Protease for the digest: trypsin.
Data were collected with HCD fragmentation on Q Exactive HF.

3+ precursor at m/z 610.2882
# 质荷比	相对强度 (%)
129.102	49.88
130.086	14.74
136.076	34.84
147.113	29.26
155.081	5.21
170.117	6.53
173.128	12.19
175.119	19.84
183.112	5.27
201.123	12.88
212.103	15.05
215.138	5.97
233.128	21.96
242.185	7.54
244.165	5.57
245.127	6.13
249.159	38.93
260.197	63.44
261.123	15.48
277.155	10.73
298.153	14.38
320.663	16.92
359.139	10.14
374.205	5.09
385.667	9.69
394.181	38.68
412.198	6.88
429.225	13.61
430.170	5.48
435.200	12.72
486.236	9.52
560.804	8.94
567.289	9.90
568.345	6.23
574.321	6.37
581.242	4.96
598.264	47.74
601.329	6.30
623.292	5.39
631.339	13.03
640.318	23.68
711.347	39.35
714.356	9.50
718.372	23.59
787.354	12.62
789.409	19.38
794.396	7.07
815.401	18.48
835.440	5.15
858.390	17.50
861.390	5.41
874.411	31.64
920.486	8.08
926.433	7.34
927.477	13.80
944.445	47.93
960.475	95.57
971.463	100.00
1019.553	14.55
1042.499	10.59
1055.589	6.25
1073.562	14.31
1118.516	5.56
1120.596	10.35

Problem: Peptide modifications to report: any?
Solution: Yep: oxidation on M6.

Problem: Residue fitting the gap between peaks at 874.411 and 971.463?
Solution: It works out to 97.052, which fits proline (P) (residue mass 97.053).

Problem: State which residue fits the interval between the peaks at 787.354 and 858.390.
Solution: The match is alanine (A): gap 71.036, residue mass 71.037.

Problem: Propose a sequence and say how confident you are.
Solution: KWNPNM[+15.9949]APYIYMER
Match confidence: 0.99

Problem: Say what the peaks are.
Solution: Y immonium at 136.076; y1 at 175.119; internal NP at 212.103; internal PY-CO at 233.128; internal YI-CO at 249.159; internal PY at 261.123; internal YI at 277.155; b2-NH3 at 298.153; b5(2+) at 320.663; internal PNM[+15.9949] at 359.139; internal PYI at 374.205; b6-NH3(2+) at 385.667; b6(2+) at 394.181; b3-NH3 at 412.198; b3 at 429.225; y3 at 435.200; y7(2+) at 486.236; y4-NH3 at 581.242; y4 at 598.264; b5-NH3 at 623.292; b5 at 640.318; y5 at 711.347; b6 at 787.354; b7-CH4SO at 794.396; b7 at 858.390; y6 at 874.411; y7 at 971.463; y8 at 1042.499; b9 at 1118.516

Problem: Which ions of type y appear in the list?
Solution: y1, y3, y4, y5, y6, y7 and y8.

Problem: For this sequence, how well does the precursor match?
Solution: Calculation gives m/z 610.2885, hence an error of -0.5 ppm.